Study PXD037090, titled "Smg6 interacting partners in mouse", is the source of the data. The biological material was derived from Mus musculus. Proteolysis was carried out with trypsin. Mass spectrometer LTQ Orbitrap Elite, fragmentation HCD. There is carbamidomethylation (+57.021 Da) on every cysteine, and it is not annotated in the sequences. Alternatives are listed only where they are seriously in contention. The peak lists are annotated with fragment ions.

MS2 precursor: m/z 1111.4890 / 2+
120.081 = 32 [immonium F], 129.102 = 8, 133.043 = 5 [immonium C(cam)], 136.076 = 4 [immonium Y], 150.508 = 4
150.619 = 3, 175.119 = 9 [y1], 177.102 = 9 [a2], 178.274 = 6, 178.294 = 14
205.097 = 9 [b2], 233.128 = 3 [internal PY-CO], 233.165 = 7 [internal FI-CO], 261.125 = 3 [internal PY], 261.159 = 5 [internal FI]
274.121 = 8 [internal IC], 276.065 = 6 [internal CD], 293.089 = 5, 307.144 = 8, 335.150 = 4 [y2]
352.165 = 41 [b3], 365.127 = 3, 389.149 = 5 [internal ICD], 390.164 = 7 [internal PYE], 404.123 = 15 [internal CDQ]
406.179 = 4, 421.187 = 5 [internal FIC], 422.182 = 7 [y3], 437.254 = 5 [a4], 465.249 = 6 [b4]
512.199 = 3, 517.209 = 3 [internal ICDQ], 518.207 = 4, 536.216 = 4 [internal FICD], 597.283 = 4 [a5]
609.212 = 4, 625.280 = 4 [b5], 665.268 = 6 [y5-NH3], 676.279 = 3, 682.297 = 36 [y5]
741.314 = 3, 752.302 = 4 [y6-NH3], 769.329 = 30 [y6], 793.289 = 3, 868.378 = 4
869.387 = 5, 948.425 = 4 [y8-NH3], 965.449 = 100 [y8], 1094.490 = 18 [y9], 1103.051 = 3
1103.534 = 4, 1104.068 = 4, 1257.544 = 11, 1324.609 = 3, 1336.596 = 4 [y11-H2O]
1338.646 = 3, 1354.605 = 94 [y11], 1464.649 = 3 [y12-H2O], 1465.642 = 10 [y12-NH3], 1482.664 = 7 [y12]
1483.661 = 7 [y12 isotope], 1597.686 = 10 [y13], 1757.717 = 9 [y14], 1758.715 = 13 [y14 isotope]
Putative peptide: GFFICDQPYEPVSPYSCR
Chance of being right: 0.99
Modified residues: only the fixed ones
Chemical formula: C100H140N24O30S2
Backbone bonds with an ion: 13 of 17
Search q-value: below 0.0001
Stretches of unproven order: G1-F2, P8-Y9, P11-V12, P14-Y15